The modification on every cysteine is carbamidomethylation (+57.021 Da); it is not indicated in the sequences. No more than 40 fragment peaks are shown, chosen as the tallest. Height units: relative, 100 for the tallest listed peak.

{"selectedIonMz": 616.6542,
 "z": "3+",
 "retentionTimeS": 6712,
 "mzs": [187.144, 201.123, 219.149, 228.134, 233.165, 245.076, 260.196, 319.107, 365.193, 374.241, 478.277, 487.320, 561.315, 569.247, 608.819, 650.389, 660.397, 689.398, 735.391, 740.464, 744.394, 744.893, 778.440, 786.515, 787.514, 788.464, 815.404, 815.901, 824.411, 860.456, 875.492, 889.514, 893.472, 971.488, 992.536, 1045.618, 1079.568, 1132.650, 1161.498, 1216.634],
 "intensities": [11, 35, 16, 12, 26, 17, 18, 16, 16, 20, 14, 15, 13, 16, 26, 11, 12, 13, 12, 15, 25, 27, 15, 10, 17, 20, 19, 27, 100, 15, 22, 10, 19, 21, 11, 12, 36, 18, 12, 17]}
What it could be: {"SICGTLHSVDQYLNIK": "high"}
Modifications: only the fixed ones; Formula: C80H130N22O26S; Mass error: +8.7 ppm; Share of listed intensity explained: 59%; Bond coverage: 11 of 15; Source protein: U6 snRNA-associated Sm-like protein LSm2 (LSM2, Q9Y333); Protein positions: 24-39; Taxon: Homo sapiens; Measured neutral mass: 1846.941 Da
Annotation:
mz,ion
260.20,y2
374.24,y3
487.32,y4
650.39,y5
778.44,y6
893.47,y7
992.54,y8
1079.57,y9
1216.63,y10
608.82,y10++
744.39,y13++
824.41,y14++
201.12,b2
735.39,y13-H2O++
815.40,y14-H2O++
815.90,y14-NH3++
228.13,internal LN
319.11,internal CGT
744.89,y13++ iso1

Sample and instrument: Derived from Homo sapiens. Experimental condition: material: cell lysate tryptic digest; method: 1D RP UHPLC-MS/MS, 180 min gradient. Ions fragmented via HCD.